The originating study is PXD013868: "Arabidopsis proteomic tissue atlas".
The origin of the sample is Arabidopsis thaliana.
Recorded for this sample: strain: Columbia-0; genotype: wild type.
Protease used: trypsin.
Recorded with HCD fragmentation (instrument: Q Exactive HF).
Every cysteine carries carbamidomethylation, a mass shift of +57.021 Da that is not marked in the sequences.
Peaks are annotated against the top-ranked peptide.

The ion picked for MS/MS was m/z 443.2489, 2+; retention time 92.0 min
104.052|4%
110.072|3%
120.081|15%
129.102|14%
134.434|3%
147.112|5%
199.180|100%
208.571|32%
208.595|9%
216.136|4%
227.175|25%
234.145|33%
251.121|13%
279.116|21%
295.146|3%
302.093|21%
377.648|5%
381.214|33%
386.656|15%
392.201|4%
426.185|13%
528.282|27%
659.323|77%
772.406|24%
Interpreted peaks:
104.052 Imm-M
120.081 Imm-F
129.102 y1-H2O+
147.112 y1+
199.180 a2+
216.136 y2-H2O+
227.175 b2+
234.145 y2+
251.121 int MF-CO
279.116 int MF
295.146 int FF
381.214 y3+
392.201 int LMF
426.185 int MFF
528.282 y4+
659.323 y5+
772.406 y6+
Best match: LLMFFSK
Probability: 0.99
Not ruled out: none found
PTMs: none; Calculated mass: 884.4830 Da; Precursor mass error: +0.3 ppm; Taxon: Arabidopsis thaliana; Measured neutral mass: 884.483 Da